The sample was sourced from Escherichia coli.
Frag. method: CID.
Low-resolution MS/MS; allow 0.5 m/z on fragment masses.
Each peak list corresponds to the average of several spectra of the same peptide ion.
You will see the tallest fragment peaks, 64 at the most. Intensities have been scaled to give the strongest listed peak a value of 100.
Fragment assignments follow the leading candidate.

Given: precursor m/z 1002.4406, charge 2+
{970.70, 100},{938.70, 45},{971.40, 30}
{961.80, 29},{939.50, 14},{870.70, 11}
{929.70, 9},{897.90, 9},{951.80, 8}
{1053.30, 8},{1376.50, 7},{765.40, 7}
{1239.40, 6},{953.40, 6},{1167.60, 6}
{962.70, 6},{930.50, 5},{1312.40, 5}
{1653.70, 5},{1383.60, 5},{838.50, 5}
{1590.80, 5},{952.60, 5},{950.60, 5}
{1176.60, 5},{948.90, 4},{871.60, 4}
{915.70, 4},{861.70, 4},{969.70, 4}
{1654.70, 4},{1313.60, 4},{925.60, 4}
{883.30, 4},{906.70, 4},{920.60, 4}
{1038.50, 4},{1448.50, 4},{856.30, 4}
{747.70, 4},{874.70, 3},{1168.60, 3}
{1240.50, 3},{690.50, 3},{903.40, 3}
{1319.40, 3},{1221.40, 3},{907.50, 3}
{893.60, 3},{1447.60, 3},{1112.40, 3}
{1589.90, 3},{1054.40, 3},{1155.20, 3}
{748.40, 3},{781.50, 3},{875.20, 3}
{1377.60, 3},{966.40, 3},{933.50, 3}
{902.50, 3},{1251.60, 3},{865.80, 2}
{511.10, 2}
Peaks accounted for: 966.40 = y8 | 1053.30 = y9 | 1239.40 = y10 | 1376.50 = y11 | 1447.60 = y12 | 902.50 = y15(2+) | 765.40 = b7 | 1038.50 = b9 | 1167.60 = b10 | 1653.70 = b14 | 929.70 = b16(2+) | 1221.40 = y10-H2O | 933.50 = b8-H2O | 951.80 = y16(2+) or b8 | 1054.40 = y9 isotope | 1168.60 = b10 isotope | 1240.50 = y10 isotope | 1377.60 = y11 isotope | 1654.70 = b14 isotope
Best hit: TVGWIAHWSEM(+15.99)HSDGM(+15.99)K
Match probability: 99%
Other contenders: n/a
Mods: oxidation on M11 and oxidation on M16
Molecular formula: C87H126N24O27S2
Cleavages seen: 9 of 16
Species: Escherichia coli
Order taken from the database: T1-V2, G3-I5, M11-D14, G15-M16